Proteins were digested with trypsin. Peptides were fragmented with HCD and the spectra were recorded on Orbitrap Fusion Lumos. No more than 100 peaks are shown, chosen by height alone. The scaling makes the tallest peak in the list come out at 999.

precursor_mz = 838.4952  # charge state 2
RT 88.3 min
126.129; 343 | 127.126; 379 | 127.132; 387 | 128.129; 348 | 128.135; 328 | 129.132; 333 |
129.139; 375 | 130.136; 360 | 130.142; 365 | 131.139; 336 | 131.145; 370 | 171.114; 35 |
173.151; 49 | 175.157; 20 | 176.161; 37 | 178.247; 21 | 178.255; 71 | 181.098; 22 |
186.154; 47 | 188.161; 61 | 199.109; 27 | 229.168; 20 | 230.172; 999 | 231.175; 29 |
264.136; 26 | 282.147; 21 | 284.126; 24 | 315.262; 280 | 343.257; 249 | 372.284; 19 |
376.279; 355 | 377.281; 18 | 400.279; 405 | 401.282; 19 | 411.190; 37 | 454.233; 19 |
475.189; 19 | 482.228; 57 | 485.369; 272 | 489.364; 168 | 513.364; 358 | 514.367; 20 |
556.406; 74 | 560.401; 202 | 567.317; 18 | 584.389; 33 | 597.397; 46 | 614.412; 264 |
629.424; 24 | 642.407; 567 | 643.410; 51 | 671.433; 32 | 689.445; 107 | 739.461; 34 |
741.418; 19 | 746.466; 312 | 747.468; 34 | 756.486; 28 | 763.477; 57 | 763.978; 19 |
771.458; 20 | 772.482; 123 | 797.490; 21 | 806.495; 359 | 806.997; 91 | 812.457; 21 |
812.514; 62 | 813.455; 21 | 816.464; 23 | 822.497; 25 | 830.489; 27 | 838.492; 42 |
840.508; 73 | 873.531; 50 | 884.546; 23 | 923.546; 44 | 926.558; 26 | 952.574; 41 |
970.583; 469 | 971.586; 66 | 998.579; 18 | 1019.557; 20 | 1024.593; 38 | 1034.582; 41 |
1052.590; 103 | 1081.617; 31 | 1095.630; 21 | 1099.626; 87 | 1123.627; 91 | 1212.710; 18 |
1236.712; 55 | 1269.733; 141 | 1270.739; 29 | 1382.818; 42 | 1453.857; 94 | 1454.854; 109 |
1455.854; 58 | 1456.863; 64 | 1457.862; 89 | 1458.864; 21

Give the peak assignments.
126.129 -> reporter, 127.126 -> reporter, 127.132 -> reporter, 128.129 -> reporter, 128.135 -> reporter, 129.132 -> reporter, 129.139 -> reporter, 130.136 -> reporter, 130.142 -> reporter, 131.139 -> reporter, 131.145 -> reporter, 230.172 -> cleaved tag, 231.175 -> cleaved tag isotope, 315.262 -> a1, 343.257 -> b1, 372.284 -> a2, 376.279 -> y1, 377.281 -> y1 isotope, 400.279 -> b2, 401.282 -> b2 isotope, 475.189 -> int EPTM(+15.99), 485.369 -> a3, 489.364 -> y2, 513.364 -> b3, 514.367 -> b3 isotope, 560.401 -> y3, 614.412 -> a4, 642.407 -> b4, 643.410 -> b4 isotope, 671.433 -> y4-18, 689.445 -> y4, 739.461 -> b5, 772.482 -> y5-64, 806.495 -> p-64^2+, 806.997 -> p-64^2+ isotope, 812.514 -> a6, 822.497 -> b6-18, 838.492 -> p^2+, 840.508 -> b6, 873.531 -> y6-64, 923.546 -> b7-64, 970.583 -> y7-64, 971.586 -> y7-64 isotope, 1034.582 -> y7, 1052.590 -> b8-64, 1099.626 -> y8-64, 1123.627 -> b9-64, 1212.710 -> y9-64, 1236.712 -> b10-64, 1269.733 -> y10-64, 1270.739 -> y10-64 isotope

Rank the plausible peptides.
* (+229.16)-IGLEPTM(+15.99)EALK(+229.16), probability 0.99

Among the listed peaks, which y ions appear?
y1, y2, y3, y4 and y7.

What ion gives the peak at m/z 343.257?
The peak at m/z 343.257 comes from b1, that is, the first residue (I), charge 1+.

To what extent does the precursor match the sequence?
Against the calculated m/z of 838.4889, the error is +7.5 ppm.

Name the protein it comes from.
1-deoxy-D-xylulose 5-phosphate reductoisomerase (dxr, B8FR31), residues 103 to 113.